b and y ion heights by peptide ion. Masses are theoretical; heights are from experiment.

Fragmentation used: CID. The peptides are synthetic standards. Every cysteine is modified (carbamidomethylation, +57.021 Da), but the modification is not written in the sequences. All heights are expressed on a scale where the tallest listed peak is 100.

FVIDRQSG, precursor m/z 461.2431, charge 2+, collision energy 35
(163.071,2) y_2
(247.144,43) b_2
(338.175,8) y_6 2+
(360.228,5) b_3
(380.211,2) b_6 2+
(387.709,1) y_7 2+
(423.727,9) b_7 2+
(447.231,5) y_4
(475.255,2) b_4
(562.258,20) y_5
(631.356,2) b_5
(675.342,100) y_6
(759.415,5) b_6
(774.410,2) y_7

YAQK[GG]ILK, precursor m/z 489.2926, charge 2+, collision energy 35
(147.113,12) y_1
(235.108,33) b_2
(260.197,26) y_2
(363.166,57) b_3
(372.242,20) y_5 2+
(373.281,24) y_3
(407.761,21) y_6 2+
(416.240,2) b_6 2+
(605.304,14) b_4
(615.419,60) y_4
(718.388,30) b_5
(743.477,100) y_5
(814.515,23) y_6
(831.472,76) b_6

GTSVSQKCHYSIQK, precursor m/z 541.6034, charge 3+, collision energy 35
(159.076,3) b_2
(275.171,2) y_2
(345.177,1) b_4
(388.255,5) y_3
(468.224,5) y_7 2+
(475.287,9) y_4
(493.230,11) b_9 2+
(532.271,32) y_8 2+
(574.761,4) b_10 2+
(596.301,5) y_9 2+
(618.277,4) b_11 2+
(638.351,13) y_5
(639.817,89) y_10 2+
(674.819,3) b_12 2+
(688.362,1) b_7
(689.351,41) y_11 2+
(732.867,100) y_12 2+
(738.849,22) b_13 2+
(775.410,3) y_6
(848.393,2) b_8
(935.440,3) y_7
(985.452,1) b_9

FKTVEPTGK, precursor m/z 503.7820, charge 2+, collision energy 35
(276.171,40) b_2
(315.676,2) y_6 2+
(377.218,6) b_3
(402.235,16) y_4
(430.729,12) b_8 2+
(476.287,6) b_4
(531.277,6) y_5
(605.329,8) b_5
(630.346,20) y_6
(731.393,100) y_7
(860.451,2) b_8

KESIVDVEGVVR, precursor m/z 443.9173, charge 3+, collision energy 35
(175.119,9) y_1
(187.132,4) y_3 2+
(215.642,5) y_4 2+
(258.145,2) b_2
(274.187,14) y_2
(279.168,3) b_5 2+
(280.164,8) y_5 2+
(329.698,15) y_6 2+
(336.682,8) b_6 2+
(373.256,12) y_3
(386.216,38) b_7 2+
(387.211,14) y_7 2+
(430.277,100) y_4
(436.745,6) y_8 2+
(450.737,7) b_8 2+
(458.261,9) b_4
(479.248,6) b_9 2+
(528.782,7) b_10 2+
(557.329,21) b_5
(559.320,51) y_5
(578.316,6) b_11 2+
(601.325,2) y_11 2+
(658.388,3) y_6
(672.356,44) b_6
(771.425,21) b_7
(773.415,6) y_7
(957.489,1) b_9

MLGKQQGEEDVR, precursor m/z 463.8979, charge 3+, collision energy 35
(245.132,16) b_2
(274.187,31) y_2
(389.214,1) y_3
(436.718,3) b_8 2+
(518.257,4) y_4
(544.770,2) y_9 2+
(558.753,22) b_10 2+
(573.281,100) y_10 2+
(629.823,62) y_11 2+
(647.299,2) y_5
(704.321,2) y_6
(872.429,8) b_8